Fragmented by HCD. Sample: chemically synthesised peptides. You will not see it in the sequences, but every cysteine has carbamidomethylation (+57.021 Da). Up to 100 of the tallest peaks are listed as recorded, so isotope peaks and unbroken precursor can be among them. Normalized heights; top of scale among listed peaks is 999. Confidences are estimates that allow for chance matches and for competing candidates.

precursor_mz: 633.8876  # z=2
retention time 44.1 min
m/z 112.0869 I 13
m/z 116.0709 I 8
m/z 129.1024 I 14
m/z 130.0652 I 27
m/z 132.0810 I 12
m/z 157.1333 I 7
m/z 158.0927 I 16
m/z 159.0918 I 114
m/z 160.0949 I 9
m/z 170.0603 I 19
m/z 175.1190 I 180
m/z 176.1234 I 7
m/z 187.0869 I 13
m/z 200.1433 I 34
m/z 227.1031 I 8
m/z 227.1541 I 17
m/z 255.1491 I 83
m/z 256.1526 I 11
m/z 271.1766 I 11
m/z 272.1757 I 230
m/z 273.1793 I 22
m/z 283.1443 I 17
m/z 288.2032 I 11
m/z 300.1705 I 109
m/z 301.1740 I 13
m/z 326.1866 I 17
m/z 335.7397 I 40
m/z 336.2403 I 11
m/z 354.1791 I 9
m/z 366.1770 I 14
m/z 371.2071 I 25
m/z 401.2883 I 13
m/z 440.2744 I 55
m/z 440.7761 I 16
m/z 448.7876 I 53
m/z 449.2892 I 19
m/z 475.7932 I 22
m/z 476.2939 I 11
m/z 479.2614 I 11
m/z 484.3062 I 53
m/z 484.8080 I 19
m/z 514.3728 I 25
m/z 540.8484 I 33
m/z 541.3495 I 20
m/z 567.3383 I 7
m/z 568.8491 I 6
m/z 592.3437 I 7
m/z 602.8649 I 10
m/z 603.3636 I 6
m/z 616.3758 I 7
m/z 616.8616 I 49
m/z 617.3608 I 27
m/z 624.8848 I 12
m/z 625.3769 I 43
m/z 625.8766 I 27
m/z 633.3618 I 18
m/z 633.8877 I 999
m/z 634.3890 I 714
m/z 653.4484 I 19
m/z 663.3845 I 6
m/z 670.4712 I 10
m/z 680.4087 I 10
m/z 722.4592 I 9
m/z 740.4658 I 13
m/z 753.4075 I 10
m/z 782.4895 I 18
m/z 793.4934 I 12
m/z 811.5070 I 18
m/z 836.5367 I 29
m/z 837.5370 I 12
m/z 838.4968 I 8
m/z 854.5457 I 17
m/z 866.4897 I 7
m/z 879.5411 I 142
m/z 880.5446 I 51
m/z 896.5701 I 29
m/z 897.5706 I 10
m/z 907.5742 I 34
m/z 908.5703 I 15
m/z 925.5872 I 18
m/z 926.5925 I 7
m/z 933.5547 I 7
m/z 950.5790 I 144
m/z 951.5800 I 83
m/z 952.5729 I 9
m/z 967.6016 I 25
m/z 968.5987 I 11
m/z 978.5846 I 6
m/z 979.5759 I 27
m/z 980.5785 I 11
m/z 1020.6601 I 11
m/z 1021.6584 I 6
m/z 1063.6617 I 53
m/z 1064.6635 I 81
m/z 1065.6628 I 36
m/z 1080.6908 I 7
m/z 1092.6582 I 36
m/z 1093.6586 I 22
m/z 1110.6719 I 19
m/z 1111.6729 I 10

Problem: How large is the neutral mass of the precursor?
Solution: Evaluating 2 × (m/z − 1.00728) gives 1265.761 Da.

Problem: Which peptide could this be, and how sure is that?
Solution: WLAPERLLLR
Confidence in the match: 99%
Competing matches: none close

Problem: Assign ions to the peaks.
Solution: 175.1190 [y1] | 288.2032 [y2] | 401.2883 [y3] | 514.3728 [y4] | 670.4712 [y5] | 335.7397 [y5^2] | 896.5701 [y7] | 448.7876 [y7^2] | 967.6016 [y8] | 484.3062 [y8^2] | 1080.6908 [y9] | 540.8484 [y9^2] | 300.1705 [b2] | 371.2071 [b3] | 753.4075 [b6] | 866.4897 [b7] | 979.5759 [b8] | 1092.6582 [b9] | 158.0927 [y1-NH3] | 271.1766 [y2-NH3] | 653.4484 [y5-NH3] | 782.4895 [y6-NH3] | 879.5411 [y7-NH3] | 440.2744 [y7-NH3^2] | 950.5790 [y8-NH3] | 475.7932 [y8-NH3^2] | 1063.6617 [y9-NH3] | 272.1757 [a2] | 838.4968 [a7] | 951.5800 [a8] | 1064.6635 [a9] | 624.8848 [precursor-H2O^2] | 625.3769 [precursor-NH3^2] | 633.8877 [precursor^2] | 227.1031 [int(PE)] | 722.4592 [int(PERLLL)] | 112.0869 [imm R-NH3] | 159.0918 [imm W] | 160.0949 [imm W M+1] | 176.1234 [y1 M+1] | 273.1793 [a2 M+1] | 301.1740 [b2 M+1] | 336.2403 [y5^2 M+1] | 440.7761 [y7-NH3^2 M+1] | 449.2892 [y7^2 M+1] | 476.2939 [y8-NH3^2 M+1] | 484.8080 [y8^2 M+1] | 541.3495 [y9^2 M+1] | 625.8766 [precursor-NH3^2 M+1] | 634.3890 [precursor^2 M+1] | 880.5446 [y7-NH3 M+1] | 897.5706 [y7 M+1] | 968.5987 [y8 M+1] | 980.5785 [b8 M+1] | 1065.6628 [a9 M+1] | 1093.6586 [b9 M+1]